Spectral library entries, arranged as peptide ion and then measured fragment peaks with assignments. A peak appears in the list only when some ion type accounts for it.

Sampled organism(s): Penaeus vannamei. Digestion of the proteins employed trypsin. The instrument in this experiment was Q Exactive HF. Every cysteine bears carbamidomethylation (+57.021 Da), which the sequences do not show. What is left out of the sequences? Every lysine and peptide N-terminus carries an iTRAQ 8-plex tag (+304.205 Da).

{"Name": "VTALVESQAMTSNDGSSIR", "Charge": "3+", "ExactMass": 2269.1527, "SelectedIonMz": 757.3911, "mass_to_charge": [101.071, 175.119, 404.278, 519.287, 576.365, 689.448, 788.517, 835.379, 917.561, 936.434, 1067.472], "h": [29, 85, 63, 49, 54, 100, 53, 34, 26, 47, 36], "label": ["immonium Q", "y1", "b1", "y5", "b3", "b4", "b5", "y8", "b6", "y9", "y10"]}
Estimated confidence: firm